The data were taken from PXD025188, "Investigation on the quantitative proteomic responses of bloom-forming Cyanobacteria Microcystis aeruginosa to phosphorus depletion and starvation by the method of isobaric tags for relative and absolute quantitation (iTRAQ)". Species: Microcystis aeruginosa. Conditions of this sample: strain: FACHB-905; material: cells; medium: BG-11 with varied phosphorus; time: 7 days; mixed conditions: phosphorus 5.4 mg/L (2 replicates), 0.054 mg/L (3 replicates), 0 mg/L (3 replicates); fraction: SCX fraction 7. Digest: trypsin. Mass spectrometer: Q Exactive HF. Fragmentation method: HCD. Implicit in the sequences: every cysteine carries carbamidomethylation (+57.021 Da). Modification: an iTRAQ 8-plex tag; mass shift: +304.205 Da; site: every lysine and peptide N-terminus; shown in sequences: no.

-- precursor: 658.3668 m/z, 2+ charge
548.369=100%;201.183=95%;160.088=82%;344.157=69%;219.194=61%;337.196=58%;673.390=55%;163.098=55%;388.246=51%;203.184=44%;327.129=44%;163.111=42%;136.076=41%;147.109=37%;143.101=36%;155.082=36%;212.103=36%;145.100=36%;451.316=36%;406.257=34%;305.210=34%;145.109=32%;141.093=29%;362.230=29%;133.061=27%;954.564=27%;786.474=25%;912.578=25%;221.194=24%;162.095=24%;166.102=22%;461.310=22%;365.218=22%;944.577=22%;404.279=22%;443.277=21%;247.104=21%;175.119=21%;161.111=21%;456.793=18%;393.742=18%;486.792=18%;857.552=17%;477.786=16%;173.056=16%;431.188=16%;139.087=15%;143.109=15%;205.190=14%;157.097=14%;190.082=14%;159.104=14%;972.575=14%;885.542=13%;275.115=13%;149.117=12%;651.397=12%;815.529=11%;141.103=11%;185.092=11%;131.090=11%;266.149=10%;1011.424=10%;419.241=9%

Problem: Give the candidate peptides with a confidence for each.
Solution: RPDIVSPGGN, 99%

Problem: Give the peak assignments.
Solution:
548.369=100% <unknown>;201.183=95% <unknown>;160.088=82% <unknown>;344.157=69% <y4>;219.194=61% <unknown>;337.196=58% <unknown>;673.390=55% <b3>;163.098=55% <unknown>;388.246=51% <unknown>;203.184=44% <unknown>;327.129=44% <y4-NH3>;163.111=42% <unknown>;136.076=41% <unknown>;147.109=37% <unknown>;143.101=36% <unknown>;155.082=36% <unknown>;212.103=36% <int. PGG>;145.100=36% <unknown>;451.316=36% <unknown>;406.257=34% <unknown>;305.210=34% <cleaved tag>;145.109=32% <unknown>;141.093=29% <unknown>;362.230=29% <unknown>;133.061=27% <y1>;954.564=27% <b6-H2O>;786.474=25% <b4>;912.578=25% <unknown>;221.194=24% <unknown>;162.095=24% <unknown>;166.102=22% <unknown>;461.310=22% <b1>;365.218=22% <unknown>;944.577=22% <a6>;404.279=22% <unknown>;443.277=21% <b5++>;247.104=21% <y3>;175.119=21% <unknown>;161.111=21% <unknown>;456.793=18% <unknown>;393.742=18% <unknown>;486.792=18% <b6++>;857.552=17% <a5>;477.786=16% <b6-H2O++>;173.056=16% <y2-NH3>;431.188=16% <y5>;139.087=15% <unknown>;143.109=15% <unknown>;205.190=14% <unknown>;157.097=14% <unknown>;190.082=14% <y2>;159.104=14% <unknown>;972.575=14% <b6>;885.542=13% <b5>;275.115=13% <unknown>;149.117=12% <unknown>;651.397=12% <unknown>;815.529=11% <unknown>;141.103=11% <unknown>;185.092=11% <unknown>;131.090=11% <unknown>;266.149=10% <unknown>;1011.424=10% <unknown>;419.241=9% <unknown>